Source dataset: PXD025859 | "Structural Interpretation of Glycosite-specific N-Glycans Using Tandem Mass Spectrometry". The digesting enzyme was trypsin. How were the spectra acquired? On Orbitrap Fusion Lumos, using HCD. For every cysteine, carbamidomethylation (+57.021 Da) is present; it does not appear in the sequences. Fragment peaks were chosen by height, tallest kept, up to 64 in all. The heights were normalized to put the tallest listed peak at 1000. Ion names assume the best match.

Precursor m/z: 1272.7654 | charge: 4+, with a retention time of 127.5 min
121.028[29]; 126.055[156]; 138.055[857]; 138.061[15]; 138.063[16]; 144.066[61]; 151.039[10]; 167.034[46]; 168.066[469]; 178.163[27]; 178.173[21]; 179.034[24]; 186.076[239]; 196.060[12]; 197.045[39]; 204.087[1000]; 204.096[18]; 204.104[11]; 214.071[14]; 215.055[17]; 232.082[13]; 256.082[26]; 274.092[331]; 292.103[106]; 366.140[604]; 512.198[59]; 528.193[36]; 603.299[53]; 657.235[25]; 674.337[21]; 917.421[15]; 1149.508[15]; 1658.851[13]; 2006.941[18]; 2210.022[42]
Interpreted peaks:
| m/z | ion |
|---|---|
| 603.299 | y5 |
| 674.337 | y6 +A |
| 917.421 | y8 +NE |
| 1149.508 | y10 +TM |
| 138.055 | ox HexNAc fragment |
| 144.066 | ox HexNAc fragment |
| 168.066 | ox HexNAc-2H2O |
| 186.076 | ox HexNAc-H2O |
| 204.087 | ox HexNAc |
| 274.092 | ox NeuAc-H2O |
| 292.103 | ox NeuAc |
| 366.140 | ox HexHexNAc |
| 512.198 | ox HexHexNAcFuc |
| 528.193 | ox Hex2HexNAc |
| 657.235 | ox HexHexNAcNeuAc |
| 2006.941 | Y0 |
| 2210.022 | Y1 |
Possible sequences:
- AVISMLN(HexNAc6Hex7Fuc1NeuAc2)ETMNEAPEETK | strong
Monoisotopic mass: 5087.0284 Da
Precursor error: +0.8 ppm
Cleavages seen: 4 of 17
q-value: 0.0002
From protein: Excitatory amino acid transporter 2 (Slc1a2, P43006)
Organism: Mus musculus
Measured neutral mass: 5087.032 Da